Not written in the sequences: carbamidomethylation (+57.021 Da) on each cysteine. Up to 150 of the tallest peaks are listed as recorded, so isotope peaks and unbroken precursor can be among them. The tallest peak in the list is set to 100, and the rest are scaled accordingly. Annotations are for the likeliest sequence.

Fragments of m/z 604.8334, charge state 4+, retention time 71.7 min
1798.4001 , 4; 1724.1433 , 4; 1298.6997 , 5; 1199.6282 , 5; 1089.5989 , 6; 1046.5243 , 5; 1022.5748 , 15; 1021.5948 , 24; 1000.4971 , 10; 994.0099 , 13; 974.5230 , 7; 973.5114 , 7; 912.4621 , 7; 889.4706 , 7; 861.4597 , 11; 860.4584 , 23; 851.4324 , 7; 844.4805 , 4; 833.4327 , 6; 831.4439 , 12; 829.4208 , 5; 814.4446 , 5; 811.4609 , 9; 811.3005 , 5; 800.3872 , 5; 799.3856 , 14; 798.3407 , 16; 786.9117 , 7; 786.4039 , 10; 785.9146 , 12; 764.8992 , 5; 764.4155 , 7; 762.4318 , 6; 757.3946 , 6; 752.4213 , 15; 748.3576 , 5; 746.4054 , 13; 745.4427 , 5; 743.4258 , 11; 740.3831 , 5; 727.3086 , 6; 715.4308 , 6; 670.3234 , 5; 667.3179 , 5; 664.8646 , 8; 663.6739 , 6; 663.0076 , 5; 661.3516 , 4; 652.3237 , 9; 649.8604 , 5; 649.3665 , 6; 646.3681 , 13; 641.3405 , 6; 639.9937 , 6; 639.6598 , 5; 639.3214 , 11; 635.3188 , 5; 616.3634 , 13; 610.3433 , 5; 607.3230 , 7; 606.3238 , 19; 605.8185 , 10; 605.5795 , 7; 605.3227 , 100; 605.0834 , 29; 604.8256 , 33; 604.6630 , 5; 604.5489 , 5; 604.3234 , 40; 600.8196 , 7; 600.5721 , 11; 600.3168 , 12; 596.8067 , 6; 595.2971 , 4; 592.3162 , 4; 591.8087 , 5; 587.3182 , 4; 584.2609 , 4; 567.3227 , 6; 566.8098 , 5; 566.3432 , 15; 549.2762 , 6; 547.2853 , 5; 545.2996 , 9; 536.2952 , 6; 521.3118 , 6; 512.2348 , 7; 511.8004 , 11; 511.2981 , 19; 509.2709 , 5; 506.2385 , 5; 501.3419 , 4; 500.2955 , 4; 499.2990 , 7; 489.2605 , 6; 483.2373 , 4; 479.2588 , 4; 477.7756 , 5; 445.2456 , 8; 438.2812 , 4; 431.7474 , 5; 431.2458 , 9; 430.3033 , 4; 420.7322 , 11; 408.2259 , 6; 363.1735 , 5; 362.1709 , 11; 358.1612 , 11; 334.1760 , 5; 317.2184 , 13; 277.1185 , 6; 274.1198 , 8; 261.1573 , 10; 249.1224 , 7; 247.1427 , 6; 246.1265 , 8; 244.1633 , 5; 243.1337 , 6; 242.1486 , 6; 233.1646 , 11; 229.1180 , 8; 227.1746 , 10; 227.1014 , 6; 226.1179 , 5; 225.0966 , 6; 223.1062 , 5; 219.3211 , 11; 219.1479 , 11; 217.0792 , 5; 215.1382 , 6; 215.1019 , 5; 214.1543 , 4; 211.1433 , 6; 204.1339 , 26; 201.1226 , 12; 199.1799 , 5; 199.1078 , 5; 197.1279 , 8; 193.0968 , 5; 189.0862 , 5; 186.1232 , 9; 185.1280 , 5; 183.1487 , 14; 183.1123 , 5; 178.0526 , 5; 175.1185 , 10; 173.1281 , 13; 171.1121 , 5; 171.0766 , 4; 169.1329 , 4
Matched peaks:
204.13 → y2
317.22 → y3
430.30 → y4
501.34 → y5
616.36 → y6
715.43 → y7
844.48 → y8
973.51 → y9
1199.63 → y11
600.32 → y11^2
764.42 → y14^2
438.28 → b4
566.34 → b5
752.42 → b6
889.47 → b7
445.25 → b7^2
1089.60 → b9
545.30 → b9^2
851.43 → b14^2
639.32 → b16^3
994.01 → b17^2
663.01 → b17^3
757.39 → b20^3
186.12 → y2-18
591.81 → y11-17^2
175.12 → b3-18^2
536.30 → b9-18^2
649.37 → b11-17^2
600.57 → precursor-17^4
604.83 → precursor^4
358.16 → int(EEV)
600.82 → precursor-17^4 isotope
639.66 → b16^3 isotope
639.99 → b16^3 2nd isotope
974.52 → y9 isotope
Peptide: RPIAQWHSLKPEEEVDALLGK (confidence 99%)
Modified residues: none
Chemical formula: C109H174N30O32
Monoisotopic mass: 2415.2910 Da
Intensity explained: 25%
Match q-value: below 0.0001
Order not fixed by the main ion series: R1-A4, S8-L9, P11-E12

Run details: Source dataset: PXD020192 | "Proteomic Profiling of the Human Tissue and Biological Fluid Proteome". The material is from Homo sapiens. Conditions of this sample: material: frontal cortex; clinical group: normal. Enzyme used for proteolysis: trypsin. The instrument in this experiment was Q Exactive HF; ions were fragmented by HCD.